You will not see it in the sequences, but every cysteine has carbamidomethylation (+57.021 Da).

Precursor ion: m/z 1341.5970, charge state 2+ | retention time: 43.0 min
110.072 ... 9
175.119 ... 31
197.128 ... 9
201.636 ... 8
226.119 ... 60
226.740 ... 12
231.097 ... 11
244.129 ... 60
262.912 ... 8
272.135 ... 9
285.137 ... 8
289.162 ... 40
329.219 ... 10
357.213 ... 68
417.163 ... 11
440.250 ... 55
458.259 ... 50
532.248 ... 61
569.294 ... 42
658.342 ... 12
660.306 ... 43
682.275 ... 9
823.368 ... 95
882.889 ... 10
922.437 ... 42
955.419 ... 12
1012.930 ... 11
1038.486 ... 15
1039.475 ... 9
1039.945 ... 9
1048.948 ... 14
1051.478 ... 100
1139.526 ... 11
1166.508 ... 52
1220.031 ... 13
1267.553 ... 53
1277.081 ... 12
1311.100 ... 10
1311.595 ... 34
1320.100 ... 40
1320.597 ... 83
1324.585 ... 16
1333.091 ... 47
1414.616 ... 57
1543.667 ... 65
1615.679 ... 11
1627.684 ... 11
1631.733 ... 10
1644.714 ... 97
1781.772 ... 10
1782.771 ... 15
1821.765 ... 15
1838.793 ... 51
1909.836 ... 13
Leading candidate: [Carbamyl]-SLLTEADAGHTEFTDEVYQNENR
Match confidence: fairly high
Alternatives: n/a
Mods: carbamylation on the N-terminus
Elemental formula: C112H168N32O45
Calculated mass: 2681.1841 Da
Matched intensity: 82%
Bond coverage: 19 of 22
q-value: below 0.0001
Source protein: Myoferlin (Myof, Q69ZN7)
Location: 905-927
Order taken from the database: S1-L2, E5-A6, N20-E21
Peak assignments:
| m/z | ion |
|---|---|
| 110.072 | imm(H) |
| 175.119 | y(1) |
| 226.119 | b(2)-H2O |
| 231.097 | int(TE) |
| 244.129 | b(2) |
| 272.135 | y(2)-NH3 |
| 289.162 | y(2) |
| 329.219 | a(3) |
| 357.213 | b(3) |
| 417.163 | int(TEAD) |
| 440.250 | b(4)-H2O |
| 458.259 | b(4) |
| 532.248 | y(4) |
| 569.294 | b(5)-H2O |
| 658.342 | b(6) |
| 660.306 | y(5) |
| 823.368 | y(6) |
| 922.437 | y(7) |
| 955.419 | y(16)^2+ |
| 1012.930 | y(17)^2+ |
| 1038.486 | b(10) |
| 1039.945 | y(18)-NH3^2+ |
| 1051.478 | y(8) |
| 1139.526 | b(11) |
| 1166.508 | y(9) |
| 1220.031 | y(21)^2+ |
| 1267.553 | y(10) |
| 1333.091 | prec-NH3^2+ |
| 1414.616 | y(11) |
| 1543.667 | y(12) |
| 1627.684 | y(13)-NH3 |
| 1644.714 | y(13) |
| 1781.772 | y(14) |
| 1782.771 | y(14) isotope |
| 1821.765 | y(15)-NH3 |
| 1838.793 | y(15) |
| 1909.836 | y(16) |

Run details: This sample is of Mus musculus origin. Experimental condition: strain: NIH3T3; material: cell lysate; extract: biotinylated 20(S)-hydroxycholesterol probe pulldown. The peptides result from digestion with trypsin. The method of fragmentation was HCD.